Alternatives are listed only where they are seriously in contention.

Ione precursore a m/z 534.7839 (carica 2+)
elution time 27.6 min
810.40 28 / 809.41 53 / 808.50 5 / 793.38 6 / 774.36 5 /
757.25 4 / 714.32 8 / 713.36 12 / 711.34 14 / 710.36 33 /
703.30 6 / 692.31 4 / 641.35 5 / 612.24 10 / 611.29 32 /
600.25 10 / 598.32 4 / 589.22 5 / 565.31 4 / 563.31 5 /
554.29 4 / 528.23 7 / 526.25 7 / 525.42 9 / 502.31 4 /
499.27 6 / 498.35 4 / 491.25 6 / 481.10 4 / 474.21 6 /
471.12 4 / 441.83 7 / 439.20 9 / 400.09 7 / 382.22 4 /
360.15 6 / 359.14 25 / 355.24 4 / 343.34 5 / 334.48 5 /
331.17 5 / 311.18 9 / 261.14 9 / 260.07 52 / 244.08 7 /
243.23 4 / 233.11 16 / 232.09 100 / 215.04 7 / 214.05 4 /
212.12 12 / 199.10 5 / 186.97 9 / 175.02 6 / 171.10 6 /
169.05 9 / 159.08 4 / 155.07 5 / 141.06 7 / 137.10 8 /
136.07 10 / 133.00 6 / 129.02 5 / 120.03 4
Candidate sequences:
1. C[Carbamidomethyl]VVVGDGAVGK[Label:13C(6)15N(2)] (confidence 0.99)
Monoisotopic mass: 1067.5525 Da
Mass error: +0.7 ppm
Share of listed intensity explained: 58%
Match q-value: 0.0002
Organism: Saccharomyces cerevisiae
Observed mass: 1067.553 Da
Fragment assignments:
810.40 28 y9 isotope / 809.41 53 y9 / 808.50 5 none / 793.38 6 none / 774.36 5 none /
757.25 4 none / 714.32 8 none / 713.36 12 none / 711.34 14 y8 isotope / 710.36 33 y8 /
703.30 6 none / 692.31 4 y8-H2O / 641.35 5 none / 612.24 10 none / 611.29 32 y7 /
600.25 10 none / 598.32 4 none / 589.22 5 none / 565.31 4 none / 563.31 5 none /
554.29 4 y6 / 528.23 7 none / 526.25 7 none / 525.42 9 none / 502.31 4 none /
499.27 6 none / 498.35 4 none / 491.25 6 none / 481.10 4 none / 474.21 6 none /
471.12 4 none / 441.83 7 none / 439.20 9 y5 / 400.09 7 none / 382.22 4 y4 /
360.15 6 b3 isotope / 359.14 25 b3 / 355.24 4 none / 343.34 5 none / 334.48 5 none /
331.17 5 a3 / 311.18 9 y3 / 261.14 9 none / 260.07 52 b2 / 244.08 7 none /
243.23 4 none / 233.11 16 none / 232.09 100 a2 / 215.04 7 none / 214.05 4 none /
212.12 12 y2 / 199.10 5 none / 186.97 9 none / 175.02 6 none / 171.10 6 none /
169.05 9 none / 159.08 4 none / 155.07 5 y1 / 141.06 7 none / 137.10 8 none /
136.07 10 none / 133.00 6 a1 / 129.02 5 none / 120.03 4 none

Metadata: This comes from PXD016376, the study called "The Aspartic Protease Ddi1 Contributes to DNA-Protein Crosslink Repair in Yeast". Sample: Saccharomyces cerevisiae. Conditions of this sample: material: chromatin fraction. Protease used: trypsin. The instrument was Orbitrap Fusion, and the fragmentation method was HCD. MS2 resolution: low (0.5 m/z tolerance).